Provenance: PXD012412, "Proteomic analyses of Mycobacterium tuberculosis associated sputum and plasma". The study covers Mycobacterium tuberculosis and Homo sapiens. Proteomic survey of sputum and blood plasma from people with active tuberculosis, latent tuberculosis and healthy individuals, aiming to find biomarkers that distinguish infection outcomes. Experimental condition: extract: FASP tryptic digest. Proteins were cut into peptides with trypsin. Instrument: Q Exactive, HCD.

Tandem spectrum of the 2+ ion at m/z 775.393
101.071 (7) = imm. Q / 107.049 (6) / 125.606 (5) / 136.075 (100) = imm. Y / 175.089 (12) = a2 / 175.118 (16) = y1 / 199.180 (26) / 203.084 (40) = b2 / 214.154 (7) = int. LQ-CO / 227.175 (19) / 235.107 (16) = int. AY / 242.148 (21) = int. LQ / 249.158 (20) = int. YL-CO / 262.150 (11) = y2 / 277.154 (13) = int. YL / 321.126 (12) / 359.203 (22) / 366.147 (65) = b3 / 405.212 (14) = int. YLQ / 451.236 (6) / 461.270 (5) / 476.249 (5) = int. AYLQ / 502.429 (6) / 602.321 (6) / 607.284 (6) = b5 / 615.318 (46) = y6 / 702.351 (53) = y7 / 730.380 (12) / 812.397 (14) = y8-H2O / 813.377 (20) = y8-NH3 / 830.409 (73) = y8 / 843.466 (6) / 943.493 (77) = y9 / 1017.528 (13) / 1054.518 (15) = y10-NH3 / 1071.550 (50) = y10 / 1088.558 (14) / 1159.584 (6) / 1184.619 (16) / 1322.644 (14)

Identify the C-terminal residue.
Arginine (R)

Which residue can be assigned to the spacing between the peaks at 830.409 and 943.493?
Measured gap 113.084 versus residue mass 113.084: a match to leucine or isoleucine (L/I).

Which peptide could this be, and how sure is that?
MAYLQIQSPAGQSR (confidence 0.99)

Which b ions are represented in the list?
b2, b3 and b5.

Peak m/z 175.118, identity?
The ion at m/z 175.118 is y1, corresponding to the last residue (R), charge 1+.

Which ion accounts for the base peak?
Peak at m/z 136.075, assigned imm. Y: the immonium ion of tyrosine.

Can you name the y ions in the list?
y1, y2, y6, y7, y8, y9 and y10.